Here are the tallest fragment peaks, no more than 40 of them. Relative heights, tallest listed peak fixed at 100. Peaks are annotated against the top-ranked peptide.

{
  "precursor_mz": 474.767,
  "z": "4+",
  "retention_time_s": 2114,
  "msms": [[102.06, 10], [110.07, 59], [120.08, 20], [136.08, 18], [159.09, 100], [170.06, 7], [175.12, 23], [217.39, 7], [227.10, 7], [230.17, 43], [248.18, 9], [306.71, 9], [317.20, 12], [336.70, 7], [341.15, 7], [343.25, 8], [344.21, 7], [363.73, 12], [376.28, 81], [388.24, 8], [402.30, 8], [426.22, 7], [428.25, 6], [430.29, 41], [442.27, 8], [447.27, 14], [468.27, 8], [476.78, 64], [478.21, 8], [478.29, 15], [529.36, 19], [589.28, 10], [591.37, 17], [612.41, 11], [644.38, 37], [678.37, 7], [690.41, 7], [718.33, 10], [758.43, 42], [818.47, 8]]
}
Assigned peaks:
- 376.28: y1 +K[+229.1629]
- 612.41: y3 +HV
- 306.71: y3 2+
- 363.73: y4 2+ +N
- 428.25: y5 2+ +E
- 476.78: y6 2+ +P
- 317.20: b1 +[+229.1629]-S
- 430.29: b2 +I
- 529.36: b3 +V
- 644.38: b4 +D
- 758.43: b5 +N
- 468.27: y6-NH3 2+
- 402.30: a2
- 227.10: int(PE)
- 341.15: int(PEN)
- 478.21: int(PENH)
- 102.06: imm(E)
- 110.07: imm(H)
- 159.09: imm(W)
- 230.17: cleaved tag
Possible sequences: {"[+229.1629]-SIVDNWPENHVK[+229.1629]": "99%"}
Mods: a TMT 6/10/11-plex tag on the N-terminus and a TMT 6/10/11-plex tag on K12; Intensity explained: 73%; Taxon: Rattus norvegicus
Looks chimeric with: [+229.1629]-TFLLEYHNR, 3+, precursor 474.60. Ions: y1 175.12, y3 426.22, b2 478.29, y4 589.28, b3 591.37, y5 718.33

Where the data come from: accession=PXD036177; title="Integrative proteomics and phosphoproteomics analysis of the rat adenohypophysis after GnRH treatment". This one is from Rattus norvegicus. Recorded for this sample: material: adenohypophysis; multiplexed conditions: negative control and GnRH (gonadorelin) treated. The proteins underwent trypsin digestion. MS/MS on Q Exactive HF, fragmentation by HCD.